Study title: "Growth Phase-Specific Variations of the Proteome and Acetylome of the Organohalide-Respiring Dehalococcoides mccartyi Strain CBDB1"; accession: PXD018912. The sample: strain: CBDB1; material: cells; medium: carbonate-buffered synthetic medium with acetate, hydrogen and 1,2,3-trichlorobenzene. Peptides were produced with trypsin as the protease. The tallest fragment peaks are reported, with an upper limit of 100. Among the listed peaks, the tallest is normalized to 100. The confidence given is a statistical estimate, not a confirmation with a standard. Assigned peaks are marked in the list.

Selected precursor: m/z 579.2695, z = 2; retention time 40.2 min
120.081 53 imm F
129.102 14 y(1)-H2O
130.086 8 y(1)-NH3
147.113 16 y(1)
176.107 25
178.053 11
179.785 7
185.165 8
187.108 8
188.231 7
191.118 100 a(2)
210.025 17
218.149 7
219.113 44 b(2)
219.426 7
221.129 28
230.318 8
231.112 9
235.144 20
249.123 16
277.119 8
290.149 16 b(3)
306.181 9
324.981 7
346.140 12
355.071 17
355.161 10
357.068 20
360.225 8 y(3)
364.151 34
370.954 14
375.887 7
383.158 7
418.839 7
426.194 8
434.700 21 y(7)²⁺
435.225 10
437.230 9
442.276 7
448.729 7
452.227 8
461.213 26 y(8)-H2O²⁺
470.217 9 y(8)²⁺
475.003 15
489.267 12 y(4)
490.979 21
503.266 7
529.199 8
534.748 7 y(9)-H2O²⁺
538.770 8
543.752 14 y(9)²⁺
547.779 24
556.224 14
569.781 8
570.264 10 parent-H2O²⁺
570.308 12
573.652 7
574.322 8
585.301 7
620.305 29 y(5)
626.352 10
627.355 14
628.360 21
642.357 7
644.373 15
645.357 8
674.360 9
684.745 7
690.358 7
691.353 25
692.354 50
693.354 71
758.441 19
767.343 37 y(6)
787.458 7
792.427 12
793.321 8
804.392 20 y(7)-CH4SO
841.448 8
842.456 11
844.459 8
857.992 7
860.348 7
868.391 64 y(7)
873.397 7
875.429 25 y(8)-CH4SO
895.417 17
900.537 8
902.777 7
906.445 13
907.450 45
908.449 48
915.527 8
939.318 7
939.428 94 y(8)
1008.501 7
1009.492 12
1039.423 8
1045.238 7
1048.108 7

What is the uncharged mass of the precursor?
In daltons, 1156.524, from (m/z − 1.00728) × 2.

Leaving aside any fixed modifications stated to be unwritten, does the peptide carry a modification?
Yes; oxidation on M5.

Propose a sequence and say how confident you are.
AFATM[Oxidation]MENVK
How sure: 95%

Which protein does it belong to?
Acetyl-CoA synthetase (cbdbA1077, A0A916KMQ7), residues 559 to 568.